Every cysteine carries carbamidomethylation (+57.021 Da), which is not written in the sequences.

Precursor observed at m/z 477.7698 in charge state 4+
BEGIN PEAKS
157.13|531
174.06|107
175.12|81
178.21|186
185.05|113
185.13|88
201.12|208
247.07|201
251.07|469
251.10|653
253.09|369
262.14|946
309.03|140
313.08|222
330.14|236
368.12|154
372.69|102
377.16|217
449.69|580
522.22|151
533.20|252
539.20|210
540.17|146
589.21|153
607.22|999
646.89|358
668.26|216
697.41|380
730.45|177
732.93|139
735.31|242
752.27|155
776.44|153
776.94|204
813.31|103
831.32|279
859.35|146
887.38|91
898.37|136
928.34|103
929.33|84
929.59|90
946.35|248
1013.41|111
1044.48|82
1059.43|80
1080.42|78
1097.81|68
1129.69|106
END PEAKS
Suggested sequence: ALGDSATYTVAKNTLVKR - 99%
Mods: none
Molecular formula: C83H142N24O27
Error: +1.3 ppm
Share of listed intensity explained: 20%
Bonds covered: 9 of 17
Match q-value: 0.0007
Species: Mycolicibacterium smegmatis
Order not fixed by the main ion series: A1-L2, G3-D4, T9-V10, A11-K12, N13-K17
Ion assignments:
m/z 157.13: a2
m/z 175.12: y1
m/z 185.13: b2
m/z 646.89: y11^2+
m/z 697.41: y12^2+
m/z 730.45: y6
m/z 732.93: y13^2+
m/z 776.44: y14^2+
m/z 776.94: y14^2+ 13C
m/z 929.59: y8
m/z 1129.69: y10

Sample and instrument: Origin (species): Mycolicibacterium smegmatis. The sample: material: cells; genotype: wild type (untagged); time: exponential phase (6 h); medium: Middlebrook 7H9 with 0.2% glycerol and 0.05% Tween 80; extract: anti-FLAG immunoprecipitation eluate. The protein sample was treated with trypsin for digestion. Fragment spectra were generated by HCD and measured on Orbitrap Fusion Lumos.